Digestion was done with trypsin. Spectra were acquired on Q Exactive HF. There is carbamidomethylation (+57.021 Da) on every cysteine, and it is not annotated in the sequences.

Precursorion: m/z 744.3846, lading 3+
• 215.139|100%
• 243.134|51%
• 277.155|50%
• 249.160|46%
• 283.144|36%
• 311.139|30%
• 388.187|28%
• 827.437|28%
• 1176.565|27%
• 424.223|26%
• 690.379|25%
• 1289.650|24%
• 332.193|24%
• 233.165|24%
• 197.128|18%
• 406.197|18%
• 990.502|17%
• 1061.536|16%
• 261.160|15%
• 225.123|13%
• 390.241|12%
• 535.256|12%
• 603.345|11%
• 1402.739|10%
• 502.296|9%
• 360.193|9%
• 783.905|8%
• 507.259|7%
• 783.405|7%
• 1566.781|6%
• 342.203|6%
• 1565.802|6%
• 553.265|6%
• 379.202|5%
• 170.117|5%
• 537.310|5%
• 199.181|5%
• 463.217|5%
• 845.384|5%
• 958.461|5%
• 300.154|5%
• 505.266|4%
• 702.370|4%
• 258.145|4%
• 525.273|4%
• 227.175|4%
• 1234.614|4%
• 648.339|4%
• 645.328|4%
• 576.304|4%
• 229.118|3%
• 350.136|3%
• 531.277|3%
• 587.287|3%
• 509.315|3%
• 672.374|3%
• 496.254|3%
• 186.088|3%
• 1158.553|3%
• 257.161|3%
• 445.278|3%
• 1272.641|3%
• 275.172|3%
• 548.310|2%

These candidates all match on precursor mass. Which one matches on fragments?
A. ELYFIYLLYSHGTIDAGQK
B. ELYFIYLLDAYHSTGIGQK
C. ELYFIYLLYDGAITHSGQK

Option B. Matching the b and y ions to the spectrum gives 12 for A, 19 for B and 12 for C.

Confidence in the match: 0.99
Matched peaks:
y2+: 275.172
y3+: 332.193
y4+: 445.278
y5+: 502.296
y6+: 603.345
y7+: 690.379
y8+: 827.437
y9+: 990.502
y10+: 1061.536
y10++: 531.277
y11+: 1176.565
y12+: 1289.650
y12++: 645.328
y13+: 1402.739
y14+: 1565.802
y14++: 783.405
b2+: 243.134
b3+: 406.197
b4+: 553.265
y2-H2O+: 257.161
y2-NH3+: 258.145
y7-H2O+: 672.374
y11-H2O+: 1158.553
b2-H2O+: 225.123
b3-H2O+: 388.187
b4-H2O+: 535.256
b5-H2O+: 648.339
a2+: 215.139
a4+: 525.273
int GQ: 186.088
int LL-CO: 199.181
int LL: 227.175
int LD: 229.118
int FI-CO: 233.165
int LY-CO: 249.160
int FI: 261.160
int LY: 277.155
int YF-CO: 283.144
int LDA: 300.154
int YF: 311.139
int LLD: 342.203
int DAY: 350.136
int IYL: 390.241
int LYF: 424.223
int LDAY: 463.217
int YLLD: 505.266
int LYFI: 537.310
int YFIY: 587.287
y14++ M+1: 783.905